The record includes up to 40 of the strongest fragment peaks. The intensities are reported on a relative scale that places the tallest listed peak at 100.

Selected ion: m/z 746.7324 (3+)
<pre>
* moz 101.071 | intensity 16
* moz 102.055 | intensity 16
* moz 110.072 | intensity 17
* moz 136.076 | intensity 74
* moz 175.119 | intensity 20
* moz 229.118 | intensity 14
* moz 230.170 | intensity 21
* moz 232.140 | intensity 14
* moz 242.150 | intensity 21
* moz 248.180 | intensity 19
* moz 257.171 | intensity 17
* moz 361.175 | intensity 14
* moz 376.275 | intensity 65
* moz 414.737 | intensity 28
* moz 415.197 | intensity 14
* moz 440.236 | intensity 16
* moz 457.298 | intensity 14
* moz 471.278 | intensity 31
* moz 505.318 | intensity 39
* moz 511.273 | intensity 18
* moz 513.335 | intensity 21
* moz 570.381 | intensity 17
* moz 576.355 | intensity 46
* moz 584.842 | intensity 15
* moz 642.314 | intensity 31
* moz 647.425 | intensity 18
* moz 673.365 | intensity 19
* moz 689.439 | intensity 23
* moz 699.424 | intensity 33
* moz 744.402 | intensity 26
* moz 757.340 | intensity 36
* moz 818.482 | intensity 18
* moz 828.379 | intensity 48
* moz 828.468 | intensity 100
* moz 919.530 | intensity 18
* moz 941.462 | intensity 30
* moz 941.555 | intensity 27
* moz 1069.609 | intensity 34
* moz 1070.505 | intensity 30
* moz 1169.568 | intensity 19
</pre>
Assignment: [+229.1629]-VQLEELQVELADMAAHGR
Assignment confidence: high
PTMs: a TMT 6/10/11-plex tag on the N-terminus
Formula: C93[13C]4H161N26[15N]O31S
Calculated mass: 2237.1677 Da
Precursor mass error: +3.4 ppm
Intensity explained: 54%
Cleavages seen: 15 of 17
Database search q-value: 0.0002
Source protein: AsmA family protein (E8L03_09140, A0ABX6NFT6)
Residues: 351-368
Precursor neutral mass: 2237.175 Da
Residues whose order the peaks leave open: V1-Q2, A15-H16
Interpreted peaks:
  828.47 b_5
  828.38 y_8
  757.34 y_7
  1069.61 b_7
  699.42 b_4
  642.31 y_6
  941.46 y_9
  1070.51 y_10
  941.56 b_6
  230.17 tag ion
  242.15 int QL
  175.12 y_1
  1169.57 y_11
  511.27 y_5
  570.38 b_3
  110.07 imm H
  101.07 imm Q
  440.24 y_4
  102.06 imm E
  457.30 b_2
  232.14 y_2
  229.12 int VE

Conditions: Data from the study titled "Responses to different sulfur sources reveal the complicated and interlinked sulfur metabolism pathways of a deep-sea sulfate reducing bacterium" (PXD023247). Source organism: Oceanidesulfovibrio marinus. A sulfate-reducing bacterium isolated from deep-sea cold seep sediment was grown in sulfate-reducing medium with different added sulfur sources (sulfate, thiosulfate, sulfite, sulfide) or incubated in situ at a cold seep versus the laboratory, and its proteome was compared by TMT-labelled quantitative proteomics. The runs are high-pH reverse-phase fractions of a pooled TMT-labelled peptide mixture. The enzyme used for digestion was trypsin. These are HCD spectra acquired on Q Exactive Plus.